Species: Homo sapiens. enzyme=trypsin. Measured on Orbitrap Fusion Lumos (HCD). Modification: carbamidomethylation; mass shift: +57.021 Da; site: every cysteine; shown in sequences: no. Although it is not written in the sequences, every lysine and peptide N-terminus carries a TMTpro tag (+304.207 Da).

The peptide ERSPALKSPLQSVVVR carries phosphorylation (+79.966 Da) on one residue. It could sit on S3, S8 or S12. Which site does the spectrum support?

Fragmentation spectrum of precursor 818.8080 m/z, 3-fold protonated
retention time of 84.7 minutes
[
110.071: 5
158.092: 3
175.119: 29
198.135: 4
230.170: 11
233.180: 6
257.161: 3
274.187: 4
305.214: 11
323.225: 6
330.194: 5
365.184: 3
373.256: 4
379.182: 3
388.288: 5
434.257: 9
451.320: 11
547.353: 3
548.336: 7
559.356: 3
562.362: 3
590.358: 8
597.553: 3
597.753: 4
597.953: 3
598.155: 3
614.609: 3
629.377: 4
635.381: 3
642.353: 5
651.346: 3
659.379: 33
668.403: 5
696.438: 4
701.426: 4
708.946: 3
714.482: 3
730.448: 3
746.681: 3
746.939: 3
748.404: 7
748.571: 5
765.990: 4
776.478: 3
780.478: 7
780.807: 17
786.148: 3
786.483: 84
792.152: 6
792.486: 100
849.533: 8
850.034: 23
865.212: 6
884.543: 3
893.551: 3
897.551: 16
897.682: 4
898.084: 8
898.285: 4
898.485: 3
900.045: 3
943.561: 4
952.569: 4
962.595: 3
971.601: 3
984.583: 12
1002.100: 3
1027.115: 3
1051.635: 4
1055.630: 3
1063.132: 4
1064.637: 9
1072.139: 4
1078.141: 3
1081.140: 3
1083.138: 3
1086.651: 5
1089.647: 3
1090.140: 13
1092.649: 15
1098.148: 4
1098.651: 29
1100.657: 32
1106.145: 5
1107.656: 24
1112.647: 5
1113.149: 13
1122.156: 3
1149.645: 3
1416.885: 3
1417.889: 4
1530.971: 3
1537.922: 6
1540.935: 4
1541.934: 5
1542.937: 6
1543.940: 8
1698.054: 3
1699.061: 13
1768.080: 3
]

Checked against b3²⁺ at 379.182, y13²⁺ at 849.533 and y9 at 984.583: S3 fits, no fit for S8. Compatible with y13²⁺ at 849.533, y8 at 897.551 and y9 at 984.583: S3. Not compatible: S12. The modification resides on S3; written in full, ERS(ph)PALKSPLQSVVVR.

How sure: 0.99
Fragment matches:
  175.12 y1 +R
  274.19 y2 +V
  373.26 y3 +V
  559.36 y5 +SV
  897.55 y8 +PLQ
  984.58 y9 +S
  1416.89 y10 +K
  708.95 y10²⁺
  1698.05 y13 +PAL
  849.53 y13²⁺
  434.26 b1 +E
  590.36 b2 +R
  379.18 b3²⁺ +S(ph)
  158.09 y1-NH3
  257.16 y2-NH3
  792.49 y12-NH3²⁺
  659.38 b3-H3PO4
  330.19 b3-H3PO4²⁺
  730.45 b8-H3PO4²⁺
  562.36 a2
  786.15 precursor-H3PO4³⁺
  714.48 int. PALK
  305.21 intact tag
  1417.89 y10+i